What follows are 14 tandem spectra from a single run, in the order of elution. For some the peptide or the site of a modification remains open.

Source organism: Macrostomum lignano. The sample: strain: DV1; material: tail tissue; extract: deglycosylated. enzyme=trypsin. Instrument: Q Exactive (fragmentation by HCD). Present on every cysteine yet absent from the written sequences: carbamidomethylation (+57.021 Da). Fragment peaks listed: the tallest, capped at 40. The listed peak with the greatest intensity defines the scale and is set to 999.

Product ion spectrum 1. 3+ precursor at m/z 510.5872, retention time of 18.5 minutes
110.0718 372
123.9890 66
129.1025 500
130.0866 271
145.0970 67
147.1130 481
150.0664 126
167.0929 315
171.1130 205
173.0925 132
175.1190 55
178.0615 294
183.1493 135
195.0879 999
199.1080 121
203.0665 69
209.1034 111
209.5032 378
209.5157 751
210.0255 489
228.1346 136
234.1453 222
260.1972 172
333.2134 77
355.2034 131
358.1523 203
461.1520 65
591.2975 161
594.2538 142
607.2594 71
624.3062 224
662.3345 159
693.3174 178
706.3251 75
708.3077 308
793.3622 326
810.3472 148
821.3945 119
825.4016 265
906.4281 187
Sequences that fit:
- HKTEGALSDEEVSK 99%
PTMs: none | Share of listed intensity explained: 30% | Observed mass: 1528.740 Da
Annotation:
147.1130  y1
234.1453  y2
333.2134  y3
591.2975  y5
706.3251  y6
793.3622  y7
624.3062  b6
129.1025  y1-H2O
130.0866  y1-NH3
461.1520  int(SDEE)
110.0718  imm H

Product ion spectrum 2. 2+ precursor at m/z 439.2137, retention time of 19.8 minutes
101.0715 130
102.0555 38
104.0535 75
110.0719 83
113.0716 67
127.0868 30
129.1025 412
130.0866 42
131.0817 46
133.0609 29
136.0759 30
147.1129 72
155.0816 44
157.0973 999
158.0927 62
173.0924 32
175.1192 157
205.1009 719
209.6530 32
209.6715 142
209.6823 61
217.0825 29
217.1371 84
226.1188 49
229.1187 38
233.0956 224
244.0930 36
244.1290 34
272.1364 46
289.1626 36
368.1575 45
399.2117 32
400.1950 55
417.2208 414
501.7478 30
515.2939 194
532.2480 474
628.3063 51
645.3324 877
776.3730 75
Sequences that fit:
- TMSSAQPR 40%
- another sequence or form 60%
Observed mass: 876.413 Da
Annotation:
175.1192  y1
645.3324  y6
776.3730  y7
233.0956  b2
158.0927  y1-NH3
628.3063  y6-NH3
205.1009  a2
101.0715  imm Q
104.0535  imm M

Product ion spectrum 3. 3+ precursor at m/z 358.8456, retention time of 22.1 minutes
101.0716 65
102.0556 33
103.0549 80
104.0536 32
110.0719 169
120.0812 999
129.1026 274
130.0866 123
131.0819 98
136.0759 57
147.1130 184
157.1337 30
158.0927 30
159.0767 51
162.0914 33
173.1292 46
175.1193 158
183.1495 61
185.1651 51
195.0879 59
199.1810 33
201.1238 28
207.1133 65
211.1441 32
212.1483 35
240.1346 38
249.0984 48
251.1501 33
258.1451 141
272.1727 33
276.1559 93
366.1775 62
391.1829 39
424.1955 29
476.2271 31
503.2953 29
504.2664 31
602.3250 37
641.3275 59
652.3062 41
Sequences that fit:
- FSAQHLDEK 95%
PTMs: none | Share of listed intensity explained: 71% | Observed mass: 1073.515 Da
Annotation:
147.1130  y1
276.1559  y2
391.1829  y3
504.2664  y4
641.3275  y5
129.1026  y1-H2O
130.0866  y1-NH3
258.1451  y2-H2O
207.1133  a2
131.0819  int(SA-CO)
159.0767  int(SA)
251.1501  int(HL)
366.1775  int(HLD)
424.1955  int(SAQH)
101.0716  imm Q
102.0556  imm E
110.0719  imm H
120.0812  imm F

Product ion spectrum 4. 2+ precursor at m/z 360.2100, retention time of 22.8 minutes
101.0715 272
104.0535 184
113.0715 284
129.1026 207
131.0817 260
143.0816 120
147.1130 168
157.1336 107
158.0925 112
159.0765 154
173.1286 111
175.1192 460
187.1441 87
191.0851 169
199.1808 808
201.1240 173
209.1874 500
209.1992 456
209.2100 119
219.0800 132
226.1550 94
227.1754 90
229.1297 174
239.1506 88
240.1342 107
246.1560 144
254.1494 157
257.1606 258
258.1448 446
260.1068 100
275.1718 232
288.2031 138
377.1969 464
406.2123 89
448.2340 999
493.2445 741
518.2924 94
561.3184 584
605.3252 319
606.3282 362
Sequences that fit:
- LLSMAGK 90%
PTMs: none | Share of listed intensity explained: 35% | Observed mass: 718.405 Da
Annotation:
147.1130  y1
275.1718  y3
406.2123  y4
493.2445  y5
606.3282  y6
227.1754  b2
129.1026  y1-H2O
257.1606  y3-H2O
258.1448  y3-NH3
199.1808  a2
260.1068  int(MAG)
104.0535  imm M

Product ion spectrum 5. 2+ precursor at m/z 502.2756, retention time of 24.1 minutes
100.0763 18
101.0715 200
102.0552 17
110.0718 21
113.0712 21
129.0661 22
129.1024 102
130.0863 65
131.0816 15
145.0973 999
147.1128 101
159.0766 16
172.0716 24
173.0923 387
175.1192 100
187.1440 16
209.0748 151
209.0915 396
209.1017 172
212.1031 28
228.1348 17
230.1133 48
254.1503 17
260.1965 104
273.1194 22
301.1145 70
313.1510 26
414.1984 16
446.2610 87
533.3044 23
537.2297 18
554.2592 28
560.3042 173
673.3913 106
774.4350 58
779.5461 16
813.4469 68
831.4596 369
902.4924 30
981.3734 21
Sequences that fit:
- TQEKEQIK 65%
- another sequence or form 35%
Observed mass: 1002.537 Da
Annotation:
147.1128  y1
260.1965  y2
774.4350  y6
902.4924  y7
230.1133  b2
129.1024  y1-H2O
130.0863  y1-NH3
212.1031  b2-H2O
101.0715  imm Q
102.0552  imm E

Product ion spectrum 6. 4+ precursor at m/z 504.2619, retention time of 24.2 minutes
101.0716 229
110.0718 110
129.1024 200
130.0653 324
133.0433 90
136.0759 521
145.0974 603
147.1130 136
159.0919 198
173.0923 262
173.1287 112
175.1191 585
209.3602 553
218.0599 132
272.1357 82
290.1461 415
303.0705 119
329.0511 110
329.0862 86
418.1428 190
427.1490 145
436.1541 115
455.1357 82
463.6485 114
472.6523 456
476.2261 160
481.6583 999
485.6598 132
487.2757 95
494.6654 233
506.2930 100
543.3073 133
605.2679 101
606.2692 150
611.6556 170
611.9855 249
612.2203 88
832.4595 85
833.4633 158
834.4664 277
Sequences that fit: unidentified
Observed mass: 2013.018 Da

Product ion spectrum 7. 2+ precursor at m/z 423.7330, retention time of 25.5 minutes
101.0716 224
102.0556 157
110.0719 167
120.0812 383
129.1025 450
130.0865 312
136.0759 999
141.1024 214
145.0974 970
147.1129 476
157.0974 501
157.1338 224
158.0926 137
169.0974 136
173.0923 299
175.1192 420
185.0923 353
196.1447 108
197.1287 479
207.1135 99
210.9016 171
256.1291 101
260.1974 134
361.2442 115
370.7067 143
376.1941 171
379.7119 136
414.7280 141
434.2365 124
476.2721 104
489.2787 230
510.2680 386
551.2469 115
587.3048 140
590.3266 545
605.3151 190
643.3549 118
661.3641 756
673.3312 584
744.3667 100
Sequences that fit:
- QLEDTLK 95%
PTMs: none | Share of listed intensity explained: 21% | Observed mass: 845.451 Da
Annotation:
147.1129  y1
260.1974  y2
361.2442  y3
476.2721  y4
605.3151  y5
129.1025  y1-H2O
130.0865  y1-NH3
587.3048  y5-H2O
101.0716  a1
414.7280  p-H2O++
102.0556  imm E

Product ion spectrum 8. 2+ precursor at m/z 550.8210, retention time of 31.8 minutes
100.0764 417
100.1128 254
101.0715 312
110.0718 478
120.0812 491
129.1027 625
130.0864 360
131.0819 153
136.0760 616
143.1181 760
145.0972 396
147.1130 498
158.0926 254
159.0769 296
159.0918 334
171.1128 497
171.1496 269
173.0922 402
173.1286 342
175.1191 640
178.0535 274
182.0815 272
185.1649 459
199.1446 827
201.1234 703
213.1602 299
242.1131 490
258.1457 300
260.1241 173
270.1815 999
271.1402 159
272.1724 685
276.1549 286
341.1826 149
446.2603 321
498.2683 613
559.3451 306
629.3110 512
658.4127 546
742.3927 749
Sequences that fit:
- ATNGVVLAVEK 95%
PTMs: none | Share of listed intensity explained: 23% | Observed mass: 1099.627 Da
Annotation:
147.1130  y1
276.1549  y2
446.2603  y4
559.3451  y5
658.4127  y6
173.0922  b2
129.1027  y1-H2O
130.0864  y1-NH3
258.1457  y2-H2O
145.0972  a2

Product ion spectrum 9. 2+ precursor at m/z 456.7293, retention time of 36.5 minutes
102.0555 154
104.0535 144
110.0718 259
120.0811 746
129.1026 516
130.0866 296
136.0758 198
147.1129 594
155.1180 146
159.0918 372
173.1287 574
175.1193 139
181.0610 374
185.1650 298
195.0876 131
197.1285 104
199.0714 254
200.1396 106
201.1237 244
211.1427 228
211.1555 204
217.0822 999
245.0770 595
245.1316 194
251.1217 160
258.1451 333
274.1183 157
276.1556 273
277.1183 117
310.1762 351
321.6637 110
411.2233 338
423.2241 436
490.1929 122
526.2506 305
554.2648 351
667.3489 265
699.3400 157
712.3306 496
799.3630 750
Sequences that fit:
- LSWDTYK 98%
PTMs: none | Share of listed intensity explained: 41% | Observed mass: 911.444 Da
Annotation:
147.1129  y1
310.1762  y2
411.2233  y3
526.2506  y4
712.3306  y5
799.3630  y6
201.1237  b2
129.1026  y1-H2O
130.0866  y1-NH3
173.1287  a2
490.1929  int(SWDT)
136.0758  imm Y
159.0918  imm W

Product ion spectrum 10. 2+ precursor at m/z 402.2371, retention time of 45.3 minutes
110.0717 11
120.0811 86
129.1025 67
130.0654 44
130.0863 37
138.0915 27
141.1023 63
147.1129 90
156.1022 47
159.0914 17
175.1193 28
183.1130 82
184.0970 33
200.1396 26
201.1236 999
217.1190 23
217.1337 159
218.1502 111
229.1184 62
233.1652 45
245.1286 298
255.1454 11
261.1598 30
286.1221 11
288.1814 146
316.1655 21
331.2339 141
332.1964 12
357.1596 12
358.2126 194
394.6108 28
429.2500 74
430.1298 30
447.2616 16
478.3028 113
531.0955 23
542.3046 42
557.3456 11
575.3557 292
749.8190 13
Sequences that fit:
- DLPFLAK 90%
PTMs: none | Share of listed intensity explained: 83% | Observed mass: 802.460 Da
Annotation:
147.1129  y1
218.1502  y2
331.2339  y3
478.3028  y4
575.3557  y5
288.1814  y5++
229.1184  b2
129.1025  y1-H2O
130.0863  y1-NH3
200.1396  y2-H2O
201.1236  a2
217.1337  int(PF-CO)
233.1652  int(FL-CO)
245.1286  int(PF)
261.1598  int(FL)
332.1964  int(FLA)
358.2126  int(LPF)
429.2500  int(PFLA)
120.0811  imm F

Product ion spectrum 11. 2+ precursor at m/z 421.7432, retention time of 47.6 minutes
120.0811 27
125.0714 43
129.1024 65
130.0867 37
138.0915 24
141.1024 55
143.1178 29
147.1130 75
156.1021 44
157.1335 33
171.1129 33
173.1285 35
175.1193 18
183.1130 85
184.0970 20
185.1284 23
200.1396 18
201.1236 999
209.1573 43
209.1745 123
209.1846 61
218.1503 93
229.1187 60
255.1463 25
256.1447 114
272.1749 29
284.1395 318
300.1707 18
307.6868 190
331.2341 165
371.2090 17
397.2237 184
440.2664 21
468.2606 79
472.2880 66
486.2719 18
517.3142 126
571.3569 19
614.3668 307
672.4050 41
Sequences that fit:
- DLPWLAK 90%
PTMs: none | Share of listed intensity explained: 78% | Observed mass: 841.472 Da
Annotation:
147.1130  y1
218.1503  y2
331.2341  y3
517.3142  y4
614.3668  y5
307.6868  y5++
229.1187  b2
129.1024  y1-H2O
130.0867  y1-NH3
200.1396  y2-H2O
201.1236  a2
157.1335  int(LA-CO)
185.1284  int(LA)
256.1447  int(PW-CO)
272.1749  int(WL-CO)
284.1395  int(PW)
300.1707  int(WL)
371.2090  int(WLA)
397.2237  int(LPW)
468.2606  int(PWLA)

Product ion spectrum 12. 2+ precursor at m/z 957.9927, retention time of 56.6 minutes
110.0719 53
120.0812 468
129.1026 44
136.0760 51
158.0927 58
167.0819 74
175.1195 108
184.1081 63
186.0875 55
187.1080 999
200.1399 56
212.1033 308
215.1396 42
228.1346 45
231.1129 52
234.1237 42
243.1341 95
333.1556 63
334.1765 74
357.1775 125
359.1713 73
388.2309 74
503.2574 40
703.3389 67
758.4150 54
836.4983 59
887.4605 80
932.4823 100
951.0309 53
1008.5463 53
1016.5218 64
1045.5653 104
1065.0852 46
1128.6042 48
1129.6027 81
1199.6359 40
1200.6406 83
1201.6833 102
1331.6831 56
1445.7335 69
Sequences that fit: no reliable match
Observed mass: 1913.971 Da

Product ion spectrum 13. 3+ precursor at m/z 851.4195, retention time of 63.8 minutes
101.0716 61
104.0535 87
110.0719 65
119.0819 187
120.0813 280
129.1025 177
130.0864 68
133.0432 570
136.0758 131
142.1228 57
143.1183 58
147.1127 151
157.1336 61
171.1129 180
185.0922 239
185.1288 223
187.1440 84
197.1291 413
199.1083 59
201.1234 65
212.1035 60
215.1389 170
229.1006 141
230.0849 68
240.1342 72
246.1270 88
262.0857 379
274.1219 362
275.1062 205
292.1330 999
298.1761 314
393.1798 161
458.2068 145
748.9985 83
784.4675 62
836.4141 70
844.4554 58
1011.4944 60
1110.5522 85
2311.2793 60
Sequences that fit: not identified
Observed mass: 2551.237 Da

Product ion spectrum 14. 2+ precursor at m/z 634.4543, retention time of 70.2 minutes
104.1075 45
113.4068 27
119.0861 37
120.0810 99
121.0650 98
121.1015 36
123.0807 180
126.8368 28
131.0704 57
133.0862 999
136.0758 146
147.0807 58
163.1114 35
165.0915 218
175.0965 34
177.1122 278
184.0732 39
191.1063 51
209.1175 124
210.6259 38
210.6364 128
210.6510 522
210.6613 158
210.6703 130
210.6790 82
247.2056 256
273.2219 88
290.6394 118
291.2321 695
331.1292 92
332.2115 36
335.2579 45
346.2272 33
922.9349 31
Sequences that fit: no confident match
Observed mass: 1266.894 Da